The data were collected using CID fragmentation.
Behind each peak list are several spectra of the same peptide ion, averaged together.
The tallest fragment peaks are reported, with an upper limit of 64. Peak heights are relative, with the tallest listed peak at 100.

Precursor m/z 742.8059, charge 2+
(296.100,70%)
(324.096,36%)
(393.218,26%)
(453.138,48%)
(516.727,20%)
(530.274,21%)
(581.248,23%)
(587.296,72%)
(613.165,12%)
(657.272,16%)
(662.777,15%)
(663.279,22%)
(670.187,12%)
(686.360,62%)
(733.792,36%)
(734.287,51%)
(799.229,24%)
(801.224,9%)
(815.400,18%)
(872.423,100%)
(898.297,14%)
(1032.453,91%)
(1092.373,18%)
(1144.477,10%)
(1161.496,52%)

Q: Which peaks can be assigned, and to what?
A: a2 = 296.10; b2 = 324.10; y3 = 393.22; b3 = 453.14; y9++ = 516.73; y4 = 530.27; y10++ = 581.25; y5 = 587.30; b4 = 613.17; y11++ = 662.78; y11++ isotope = 663.28; b5 = 670.19; y6 = 686.36; precursor-H2O++ = 733.79; precursor-NH3++ = 734.29; b6 = 799.23; y7 = 815.40; y8 = 872.42; b7 = 898.30; y9 = 1032.45; b9 = 1092.37; y10-NH3 = 1144.48; y10 = 1161.50

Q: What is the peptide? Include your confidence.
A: {"C[Carbamidomethyl]YEC[Carbamidomethyl]GEVGHFAR": 0.99}

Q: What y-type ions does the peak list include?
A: y3, y4, y5, y6, y7, y8, y9, y10 and y11.

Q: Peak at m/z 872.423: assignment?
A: For m/z 872.423, the assignment is y8: the last 8 residues (GEVGHFAR), charge 1+.

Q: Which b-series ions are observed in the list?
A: b2, b3, b4, b5, b6, b7 and b9.

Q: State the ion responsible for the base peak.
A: It is y8 at m/z 872.423: the last 8 residues (GEVGHFAR), charge 1+.